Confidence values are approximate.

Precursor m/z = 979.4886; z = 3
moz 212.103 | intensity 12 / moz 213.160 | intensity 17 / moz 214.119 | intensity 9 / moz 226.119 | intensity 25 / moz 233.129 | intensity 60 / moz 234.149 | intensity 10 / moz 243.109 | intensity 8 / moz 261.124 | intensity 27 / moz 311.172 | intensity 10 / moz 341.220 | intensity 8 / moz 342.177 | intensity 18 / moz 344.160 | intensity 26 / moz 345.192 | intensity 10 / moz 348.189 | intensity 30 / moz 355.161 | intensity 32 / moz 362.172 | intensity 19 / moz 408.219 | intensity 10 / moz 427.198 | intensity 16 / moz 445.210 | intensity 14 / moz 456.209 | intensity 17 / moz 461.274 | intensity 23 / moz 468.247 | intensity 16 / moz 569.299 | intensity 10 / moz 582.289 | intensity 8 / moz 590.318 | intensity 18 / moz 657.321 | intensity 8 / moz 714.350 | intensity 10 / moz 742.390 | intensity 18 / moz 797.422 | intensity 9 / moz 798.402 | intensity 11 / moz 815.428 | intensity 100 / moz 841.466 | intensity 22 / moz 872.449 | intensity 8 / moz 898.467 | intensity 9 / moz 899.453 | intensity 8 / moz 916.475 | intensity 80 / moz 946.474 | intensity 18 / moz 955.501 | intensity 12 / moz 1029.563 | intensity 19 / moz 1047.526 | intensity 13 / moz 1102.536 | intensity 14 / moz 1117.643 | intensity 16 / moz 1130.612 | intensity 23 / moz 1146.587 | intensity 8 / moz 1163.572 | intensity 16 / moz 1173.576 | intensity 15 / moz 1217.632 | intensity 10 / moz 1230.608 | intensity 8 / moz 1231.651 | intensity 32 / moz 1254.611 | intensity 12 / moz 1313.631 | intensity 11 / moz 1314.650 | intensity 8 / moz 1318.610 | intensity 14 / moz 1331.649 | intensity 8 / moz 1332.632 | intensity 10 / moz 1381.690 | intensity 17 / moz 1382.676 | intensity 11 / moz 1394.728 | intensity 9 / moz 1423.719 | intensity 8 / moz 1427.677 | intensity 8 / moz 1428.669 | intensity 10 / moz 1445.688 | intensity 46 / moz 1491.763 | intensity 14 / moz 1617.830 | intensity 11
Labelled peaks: 212.103 is internal NP, 213.160 is b2, 214.119 is internal VN, 226.119 is internal PQ, 233.129 is internal PY-CO, 234.149 is y2, 261.124 is internal PY, 341.220 is b3, 344.160 is internal AGTN, 348.189 is y3, 355.161 is internal PQE, 362.172 is internal PYT, 408.219 is y7++, 456.209 is internal TPQE, 461.274 is y4, 468.247 is internal PQEI, 582.289 is internal PQEIN, 590.318 is y5, 657.321 is b12-H2O++, 714.350 is b13-H2O++, 742.390 is b6, 797.422 is y7-H2O, 798.402 is y7-NH3, 815.428 is y7, 841.466 is b7, 898.467 is y8-H2O, 899.453 is y8-NH3, 916.475 is y8, 955.501 is b8, 1029.563 is y9, 1102.536 is b9, 1130.612 is y10, 1173.576 is b10, 1230.608 is b11, 1231.651 is y11, 1313.631 is b12-H2O, 1331.649 is b12, 1381.690 is b13-CH4SO, 1394.728 is y12, 1427.677 is b13-H2O, 1428.669 is b13-NH3, 1445.688 is b13, 1491.763 is y13
Interpretation: IVQTYHVNM[+15.9949]AGTNPYTTITPQEINSK
Probability: 0.99
Could also be: none close
Chemical formula: C128H202N34O43S
Precursor error: +1.8 ppm
Matched intensity: 78%
Protein's organism: Felis catus
Precursor neutral mass: 2935.444 Da
Residues whose order the peaks leave open: I1-V2, T4-H6, P20-Q21, S25-K26

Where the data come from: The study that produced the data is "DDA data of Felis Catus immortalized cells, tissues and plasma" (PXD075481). Organism of origin: Felis catus. The sample: material: brain tissue; health: healthy. Peptides were generated by digestion with trypsin. Note that the data were acquired on Q Exactive HF with HCD fragmentation.